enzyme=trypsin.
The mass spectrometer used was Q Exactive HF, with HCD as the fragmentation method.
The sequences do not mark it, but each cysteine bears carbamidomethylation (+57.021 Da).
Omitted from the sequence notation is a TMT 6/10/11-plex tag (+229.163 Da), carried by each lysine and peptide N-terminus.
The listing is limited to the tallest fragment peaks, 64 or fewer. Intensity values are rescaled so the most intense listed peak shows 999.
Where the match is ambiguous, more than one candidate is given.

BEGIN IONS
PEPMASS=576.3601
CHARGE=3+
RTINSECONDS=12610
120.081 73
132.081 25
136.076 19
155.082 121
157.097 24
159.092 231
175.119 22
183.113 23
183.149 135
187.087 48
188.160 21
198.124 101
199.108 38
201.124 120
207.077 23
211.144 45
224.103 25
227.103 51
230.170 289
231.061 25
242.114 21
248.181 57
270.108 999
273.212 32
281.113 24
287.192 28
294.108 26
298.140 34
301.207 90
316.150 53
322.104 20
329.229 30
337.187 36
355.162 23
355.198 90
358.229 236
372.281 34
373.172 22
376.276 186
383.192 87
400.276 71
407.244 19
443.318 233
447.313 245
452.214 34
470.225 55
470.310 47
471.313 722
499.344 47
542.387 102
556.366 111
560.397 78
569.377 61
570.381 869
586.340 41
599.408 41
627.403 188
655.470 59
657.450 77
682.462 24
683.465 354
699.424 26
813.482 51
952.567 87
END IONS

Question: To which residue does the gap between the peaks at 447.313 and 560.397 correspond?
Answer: Measured gap 113.084 versus residue mass 113.084: a match to leucine or isoleucine (L/I).

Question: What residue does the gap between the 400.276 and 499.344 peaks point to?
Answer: Peak-to-peak difference 99.068; matches valine (V), residue mass 99.068.

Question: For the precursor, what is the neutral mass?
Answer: That works out to 1726.058 Da: (m/z − 1.00728) × 3.

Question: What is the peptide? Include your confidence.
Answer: GLVGAWLGSPLAK
Certainty: 99%

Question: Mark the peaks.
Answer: 159.092: imm. W; 230.170: cleaved tag; 287.192: b1; 329.229: y4++; 372.281: a2; 376.276: y1; 400.276: b2; 447.313: y2; 499.344: b3; 542.387: y3-H2O; 556.366: b4; 560.397: y3; 599.408: a5; 627.403: b5; 657.450: y4; 813.482: b6

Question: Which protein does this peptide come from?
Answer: Uncharacterized protein (EMIHUDRAFT_311445, R1FZB5), residues 104 to 116.

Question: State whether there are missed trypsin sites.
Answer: No site was missed.